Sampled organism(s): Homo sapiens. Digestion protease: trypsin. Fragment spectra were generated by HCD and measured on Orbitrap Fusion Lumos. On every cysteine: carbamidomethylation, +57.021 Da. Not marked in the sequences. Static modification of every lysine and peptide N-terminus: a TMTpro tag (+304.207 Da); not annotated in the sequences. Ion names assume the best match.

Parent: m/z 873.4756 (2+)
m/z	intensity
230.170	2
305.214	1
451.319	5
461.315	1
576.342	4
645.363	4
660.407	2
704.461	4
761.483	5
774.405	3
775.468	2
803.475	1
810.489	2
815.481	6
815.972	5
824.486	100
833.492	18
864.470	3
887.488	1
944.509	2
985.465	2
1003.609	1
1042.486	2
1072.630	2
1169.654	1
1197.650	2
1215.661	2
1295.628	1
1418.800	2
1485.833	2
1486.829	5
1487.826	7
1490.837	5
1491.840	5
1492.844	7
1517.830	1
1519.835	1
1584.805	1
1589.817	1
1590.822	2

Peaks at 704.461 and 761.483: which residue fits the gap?
The separation is 57.022, consistent with glycine (G) at residue mass 57.021.

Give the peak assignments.
| m/z | ion |
|---|---|
| 451.319 | y1+ |
| 704.461 | y4+ |
| 761.483 | y5+ |
| 1003.609 | y7+ |
| 461.315 | b1+ |
| 576.342 | b2+ |
| 985.465 | b5+ |
| 1042.486 | b6+ |
| 1295.628 | b9+ |
| 1072.630 | y8-H3PO4+ |
| 645.363 | b3-H3PO4+ |
| 774.405 | b4-H3PO4+ |
| 887.488 | b5-H3PO4+ |
| 944.509 | b6-H3PO4+ |
| 1197.650 | b9-H3PO4+ |
| 824.486 | precursor-H3PO4++ |
| 864.470 | precursor-H2O++ |
| 305.214 | intact tag |

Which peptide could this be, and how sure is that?
RDS(ph)ELGPGVK, secure, 99%